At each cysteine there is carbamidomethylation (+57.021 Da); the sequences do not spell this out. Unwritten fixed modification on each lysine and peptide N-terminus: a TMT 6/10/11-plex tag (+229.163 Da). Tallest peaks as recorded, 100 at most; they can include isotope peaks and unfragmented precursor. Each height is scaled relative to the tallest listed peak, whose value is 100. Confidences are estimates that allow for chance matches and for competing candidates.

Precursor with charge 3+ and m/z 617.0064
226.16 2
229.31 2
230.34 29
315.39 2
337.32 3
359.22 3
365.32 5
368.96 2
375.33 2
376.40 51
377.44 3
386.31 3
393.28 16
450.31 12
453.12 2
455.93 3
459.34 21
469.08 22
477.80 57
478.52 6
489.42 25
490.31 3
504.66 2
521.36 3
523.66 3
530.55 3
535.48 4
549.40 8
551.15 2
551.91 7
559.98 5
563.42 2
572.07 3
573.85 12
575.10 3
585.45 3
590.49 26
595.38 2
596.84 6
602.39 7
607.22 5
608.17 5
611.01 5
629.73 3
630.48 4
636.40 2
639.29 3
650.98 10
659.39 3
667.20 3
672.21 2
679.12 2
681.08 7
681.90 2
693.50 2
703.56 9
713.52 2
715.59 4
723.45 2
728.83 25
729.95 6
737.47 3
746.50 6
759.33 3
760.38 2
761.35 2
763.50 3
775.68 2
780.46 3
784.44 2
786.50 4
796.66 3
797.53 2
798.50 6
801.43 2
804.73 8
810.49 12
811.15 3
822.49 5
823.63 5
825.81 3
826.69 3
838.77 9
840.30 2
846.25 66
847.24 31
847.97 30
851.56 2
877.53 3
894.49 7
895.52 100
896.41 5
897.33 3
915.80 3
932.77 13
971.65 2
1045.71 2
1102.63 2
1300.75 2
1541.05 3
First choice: YGVSGSDQTLTIK plus a sodium ion in place of a proton (+21.982 Da), site not determined
Assignment confidence: probable, 90%
Other contenders: n/a
Measured neutral mass: 1847.997 Da
Marked peaks: y1+ at 376.40, y2+ at 489.42, y3+ at 590.49, y4+ at 703.56, y5+ at 804.73, y6+ at 932.77, y7++ at 535.48, y10+ at 1300.75, y10++ at 650.98, b1+ at 393.28, b2+ at 450.31, b3+ at 549.40, b4+ at 636.40, b5+ at 693.50, b6+ at 780.46, b7++ at 459.34, b9++ at 573.85, b10++ at 630.48, b12++ at 737.47, a1+ at 365.32, a3+ at 521.36, y12++ or b12-H2O++ at 728.83, y1+ iso1 at 377.44, y2+ iso1 at 490.31

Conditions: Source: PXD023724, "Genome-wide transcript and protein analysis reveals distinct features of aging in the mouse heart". Biological source: Mus musculus. Sample details: strain: Diversity Outbred; material: heart; mixed in run: 10 mice of ages 6, 12 and 18 months, both sexes. Protein cleavage by trypsin. Setup: Orbitrap Fusion, CID. Expect fragment mass errors of up to 0.5 m/z.